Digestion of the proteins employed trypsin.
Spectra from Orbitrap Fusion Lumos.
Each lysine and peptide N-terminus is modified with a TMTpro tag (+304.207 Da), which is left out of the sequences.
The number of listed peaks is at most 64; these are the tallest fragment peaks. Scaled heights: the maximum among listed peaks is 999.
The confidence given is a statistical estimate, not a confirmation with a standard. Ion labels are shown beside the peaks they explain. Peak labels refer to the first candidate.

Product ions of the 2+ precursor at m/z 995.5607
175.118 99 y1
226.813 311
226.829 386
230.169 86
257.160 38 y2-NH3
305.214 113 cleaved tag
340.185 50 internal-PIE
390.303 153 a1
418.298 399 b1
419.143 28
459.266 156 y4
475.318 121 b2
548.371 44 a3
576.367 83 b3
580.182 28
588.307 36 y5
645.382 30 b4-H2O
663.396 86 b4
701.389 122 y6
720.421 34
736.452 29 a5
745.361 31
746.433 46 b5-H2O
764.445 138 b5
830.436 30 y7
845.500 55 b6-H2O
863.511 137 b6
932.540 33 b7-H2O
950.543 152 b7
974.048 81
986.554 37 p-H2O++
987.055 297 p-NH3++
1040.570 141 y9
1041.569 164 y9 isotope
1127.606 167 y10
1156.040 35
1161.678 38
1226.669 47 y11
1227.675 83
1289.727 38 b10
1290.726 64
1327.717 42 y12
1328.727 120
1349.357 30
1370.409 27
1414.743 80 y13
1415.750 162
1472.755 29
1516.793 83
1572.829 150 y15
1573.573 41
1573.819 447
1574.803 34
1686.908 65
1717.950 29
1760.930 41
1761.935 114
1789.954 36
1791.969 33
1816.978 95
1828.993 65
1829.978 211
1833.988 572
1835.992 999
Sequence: LGTSTVSPIELENAVR [confident, 99%]
Molecular formula: C80[13C]7H149N21[15N]2O29
Matched intensity: 43%
Precursor neutral mass: 1989.107 Da